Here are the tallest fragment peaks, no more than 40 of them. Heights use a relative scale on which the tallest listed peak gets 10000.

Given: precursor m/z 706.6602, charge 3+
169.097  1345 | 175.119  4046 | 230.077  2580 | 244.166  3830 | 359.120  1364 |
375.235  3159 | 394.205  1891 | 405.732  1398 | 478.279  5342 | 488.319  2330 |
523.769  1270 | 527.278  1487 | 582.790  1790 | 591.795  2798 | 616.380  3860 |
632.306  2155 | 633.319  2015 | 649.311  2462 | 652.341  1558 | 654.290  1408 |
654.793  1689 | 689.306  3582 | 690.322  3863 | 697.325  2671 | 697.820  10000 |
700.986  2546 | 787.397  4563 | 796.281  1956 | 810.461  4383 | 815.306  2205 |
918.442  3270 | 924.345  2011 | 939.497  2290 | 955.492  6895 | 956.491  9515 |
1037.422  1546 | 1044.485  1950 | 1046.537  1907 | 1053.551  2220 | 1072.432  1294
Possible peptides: {"GGSGSHNW[+31.9898]GTVKDELTESPK": "less likely, 35%"}
Observed mass: 2116.959 Da
What each peak is:
  244.166 y2
  523.769 y9 2+
  652.341 y12 2+
  700.986 parent-NH3 3+
  815.306 b8
  918.442 y8
  1046.537 y9

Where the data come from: organism=Homo sapiens. The protease here was trypsin. Fragment spectra were generated by HCD and measured on Q Exactive HF.